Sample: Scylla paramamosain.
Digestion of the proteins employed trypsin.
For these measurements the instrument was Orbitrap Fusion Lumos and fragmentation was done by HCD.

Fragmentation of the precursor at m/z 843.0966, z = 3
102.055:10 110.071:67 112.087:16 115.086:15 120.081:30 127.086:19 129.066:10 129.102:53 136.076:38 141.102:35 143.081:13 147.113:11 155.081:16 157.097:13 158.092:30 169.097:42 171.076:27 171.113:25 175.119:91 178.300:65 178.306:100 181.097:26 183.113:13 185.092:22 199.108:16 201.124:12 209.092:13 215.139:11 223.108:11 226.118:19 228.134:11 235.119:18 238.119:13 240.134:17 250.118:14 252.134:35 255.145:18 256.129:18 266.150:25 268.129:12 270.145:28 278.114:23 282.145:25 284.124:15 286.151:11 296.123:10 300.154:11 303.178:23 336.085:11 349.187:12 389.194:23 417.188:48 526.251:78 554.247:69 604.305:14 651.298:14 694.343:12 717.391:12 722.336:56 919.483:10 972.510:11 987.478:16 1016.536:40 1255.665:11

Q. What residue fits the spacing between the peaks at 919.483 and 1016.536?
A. Taking the difference yields 97.053, in agreement with proline (P), residue mass 97.053.

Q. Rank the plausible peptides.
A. {"[-17.0265]-QAPHHPAPPAPTSPAAPTTLTAEQR": "high"}

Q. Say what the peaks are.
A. immonium E 102.055, immonium H 110.071, immonium R-NH3 112.087, a_2 155.081, y_1-NH3 158.092, y_1 175.119, SPA-H2O internal 238.119, PAA internal 240.134, y_4(2+) 252.134, SPA internal 256.129, PAP internal 266.150, APT internal 270.145, PTT-H2O internal 282.145, y_2-NH3 286.151, PTT internal 300.154, y_2 303.178, a_4 389.194, b_4 417.188, a_5 526.251, b_5 554.247, y_5 604.305, b_6 651.298, a_7 694.343, y_6 717.391, b_7 722.336, y_8 919.483, b_10 987.478, y_9 1016.536, y_12 1255.665

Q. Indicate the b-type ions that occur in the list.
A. b4, b5, b6, b7 and b10.

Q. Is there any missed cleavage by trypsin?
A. The peptide contains none.